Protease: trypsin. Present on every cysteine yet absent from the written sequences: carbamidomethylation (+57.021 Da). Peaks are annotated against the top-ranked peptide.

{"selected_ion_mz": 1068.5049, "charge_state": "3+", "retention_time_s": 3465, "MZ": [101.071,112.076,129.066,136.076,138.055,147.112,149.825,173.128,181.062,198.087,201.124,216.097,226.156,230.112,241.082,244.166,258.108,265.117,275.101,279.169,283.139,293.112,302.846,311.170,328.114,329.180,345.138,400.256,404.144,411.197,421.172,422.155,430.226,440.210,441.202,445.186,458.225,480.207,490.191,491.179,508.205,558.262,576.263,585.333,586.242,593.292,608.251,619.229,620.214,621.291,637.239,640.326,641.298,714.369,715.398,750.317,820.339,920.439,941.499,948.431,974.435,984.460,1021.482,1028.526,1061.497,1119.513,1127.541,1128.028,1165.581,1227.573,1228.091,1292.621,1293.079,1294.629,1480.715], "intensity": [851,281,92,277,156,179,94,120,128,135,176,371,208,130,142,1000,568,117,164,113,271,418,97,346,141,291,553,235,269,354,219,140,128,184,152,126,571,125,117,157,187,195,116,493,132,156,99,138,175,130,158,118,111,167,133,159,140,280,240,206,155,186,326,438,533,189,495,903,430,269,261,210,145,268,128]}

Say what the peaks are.
Q immonium = 101.071; Y immonium = 136.076; y1+ = 147.112; a2+ = 173.128; internal-SQ-H2O = 198.087; b2+ = 201.124; internal-SQ = 216.097; y2-H2O+ = 226.156; internal-QE-CO = 230.112; y2+ = 244.166; internal-QE = 258.108; internal-EY-CO = 265.117; internal-EY-H2O = 275.101; internal-PGQ = 283.139; internal-EY = 293.112; b3-H2O+ = 311.170; b3+ = 329.180; internal-SQE = 345.138; y3+ = 400.256; internal-EYE-H2O = 404.144; internal-PGQQ = 411.197; internal-QEY = 421.172; internal-EYE = 422.155; a4+ = 430.226; b4-H2O+ = 440.210; b4-NH3+ = 441.202; b4+ = 458.225; internal-PGQQF = 558.262; y5+ = 585.333; a5+ = 593.292; b5+ = 621.291; y6+ = 714.369; b6+ = 750.317; b7-NH3+ = 820.339; y15-NH3++ = 920.439; y8+ = 941.499; y16-NH3++ = 984.460; y17++ = 1021.482; y9+ = 1028.526; y18-NH3++ = 1061.497; y19++ = 1127.541; y10+ = 1165.581; y21++ = 1227.573; y11+ = 1294.629; y12+ = 1480.715

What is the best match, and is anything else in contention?
#1 LSQEYESIDPGQQFTWEHSNLEANK(+27.99)PK 90%

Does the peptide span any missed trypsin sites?
No.

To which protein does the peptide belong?
Receptor-type tyrosine-protein phosphatase S (Ptprs, B0V2N1, Mus musculus), residues 1352 to 1378 (not unique: other genes encoding it, 3).